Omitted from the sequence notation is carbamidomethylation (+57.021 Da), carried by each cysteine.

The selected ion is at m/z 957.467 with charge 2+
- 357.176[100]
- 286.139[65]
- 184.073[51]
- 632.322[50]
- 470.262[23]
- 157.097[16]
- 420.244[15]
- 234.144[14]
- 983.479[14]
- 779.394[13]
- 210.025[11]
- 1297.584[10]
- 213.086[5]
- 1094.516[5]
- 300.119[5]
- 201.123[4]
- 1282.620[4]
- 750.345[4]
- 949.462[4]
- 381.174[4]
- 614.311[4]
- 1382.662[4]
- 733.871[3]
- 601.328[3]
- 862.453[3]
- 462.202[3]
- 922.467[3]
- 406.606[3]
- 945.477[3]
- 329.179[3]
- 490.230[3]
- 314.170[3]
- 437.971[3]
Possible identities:
1) (carb)-LEALFGEQGFFPDSVSK (probable)
PTMs: carbamylation on the N-terminus
Theoretical neutral mass: 1912.9207 Da
Bonds covered: 10 of 16
Source protein: Apolipoprotein B-100 (apoba, A0A1S3SQ44)
Protein positions: 677-693
Neutral mass: 1912.919 Da
Identified fragments:
- 357.176[100] b3
- 286.139[65] b2
- 184.073[51] ?
- 632.322[50] y6
- 470.262[23] b4
- 157.097[16] b1
- 420.244[15] y4
- 234.144[14] y2
- 983.479[14] y9
- 779.394[13] y7
- 210.025[11] ?
- 1297.584[10] y12
- 213.086[5] internal PD
- 1094.516[5] y10-NH3
- 300.119[5] internal PDS
- 201.123[4] ?
- 1282.620[4] b11
- 750.345[4] ?
- 949.462[4] ?
- 381.174[4] ?
- 614.311[4] y6-H2O
- 1382.662[4] ?
- 733.871[3] ?
- 601.328[3] ?
- 862.453[3] ?
- 462.202[3] ?
- 922.467[3] ?
- 406.606[3] ?
- 945.477[3] ?
- 329.179[3] a3
- 490.230[3] ?
- 314.170[3] internal EAL
- 437.971[3] ?

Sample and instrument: Sample: Salmo salar. Sample details: material: blood plasma. The peptides result from digestion with trypsin. Mass spectrometer used: Q Exactive.